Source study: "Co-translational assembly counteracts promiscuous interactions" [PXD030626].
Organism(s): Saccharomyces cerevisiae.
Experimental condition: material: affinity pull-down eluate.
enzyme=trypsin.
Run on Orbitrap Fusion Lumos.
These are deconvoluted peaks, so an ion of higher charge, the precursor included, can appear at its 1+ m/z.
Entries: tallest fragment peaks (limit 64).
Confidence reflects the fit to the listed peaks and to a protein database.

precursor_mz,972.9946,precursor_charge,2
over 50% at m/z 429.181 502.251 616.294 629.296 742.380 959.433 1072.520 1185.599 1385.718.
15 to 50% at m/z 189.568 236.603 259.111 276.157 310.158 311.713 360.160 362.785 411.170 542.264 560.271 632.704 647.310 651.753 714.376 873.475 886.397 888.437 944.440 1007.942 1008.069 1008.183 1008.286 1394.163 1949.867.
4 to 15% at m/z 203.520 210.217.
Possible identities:
1. (+27.99)-VMTSISILLDEVNPEEK (90%)
Theoretical neutral mass: 1943.9762 Da; Cleavages seen: 10 of 16; Species: Saccharomyces cerevisiae; Observed mass: 1943.975 Da
Assignments:
- b2, 259.111
- y2, 276.157
- b3, 360.160
- b4-H2O, 429.181
- y4, 502.251
- b5-H2O, 542.264
- b5, 560.271
- y5, 616.294
- b6-H2O, 629.296
- b6, 647.310
- b7-H2O, 742.380
- b8, 873.475
- y8, 959.433
- y9, 1072.520
- y10, 1185.599
- y12, 1385.718